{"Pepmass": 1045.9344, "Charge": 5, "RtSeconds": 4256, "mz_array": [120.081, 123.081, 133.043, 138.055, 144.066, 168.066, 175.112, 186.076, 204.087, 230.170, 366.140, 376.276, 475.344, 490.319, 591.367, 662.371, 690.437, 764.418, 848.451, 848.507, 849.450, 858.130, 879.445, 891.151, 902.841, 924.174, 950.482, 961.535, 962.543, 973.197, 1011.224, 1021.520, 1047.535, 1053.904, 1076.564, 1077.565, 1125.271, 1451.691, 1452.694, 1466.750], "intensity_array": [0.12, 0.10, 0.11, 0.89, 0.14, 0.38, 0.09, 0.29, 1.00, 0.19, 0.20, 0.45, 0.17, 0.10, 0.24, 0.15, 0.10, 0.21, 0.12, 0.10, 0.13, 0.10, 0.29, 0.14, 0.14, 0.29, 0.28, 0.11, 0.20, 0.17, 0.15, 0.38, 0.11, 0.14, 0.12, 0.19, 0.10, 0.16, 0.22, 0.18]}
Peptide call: (tmt)-M(ox)IK(tmt)PFFHSLC(cam)DK(tmt)YSNVVFLEVDVDDC(cam)QDVAADC(cam)EVK(tmt) 90%
Modified residues: a TMT 6/10/11-plex tag on the N-terminus, oxidation on M1, a TMT 6/10/11-plex tag on K3, carbamidomethylation on C10, a TMT 6/10/11-plex tag on K12, carbamidomethylation on C26, carbamidomethylation on C33 and a TMT 6/10/11-plex tag on K36 | Formula: C220[13C]16H366N50[15N]4O70S4 | Precursor mass error: +6.0 ppm | Source protein: Thioredoxin (Txn, P10639) | Position in protein: 37-72 | Neutral mass: 5224.636 Da | Order taken from the database: M1-N15, L19-E20, V21-D22, V23-V29, C33-E34
Ion assignments:
376.28,y_1
475.34,y_2
764.42,y_4
879.45,y_5
950.48,y_6
1021.52,y_7
858.13,b_15+++
891.15,b_16+++
924.17,b_17+++
973.20,b_18+++
1053.90,b_20+++
1125.27,b_22+++
120.08,imm. F
133.04,imm. C(cam)
230.17,cleaved tag

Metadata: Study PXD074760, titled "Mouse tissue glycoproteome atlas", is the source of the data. Organism: Mus musculus. Recorded for this sample: strain: C57BL/6N; material: small intestine; extract: glycopeptide enriched (ZIC-HILIC); sex: 5 male and 5 female mice plus pooled reference in one TMT set. The digestion used trypsin. Spectra were acquired by HCD fragmentation; the instrument was Orbitrap Exploris 240.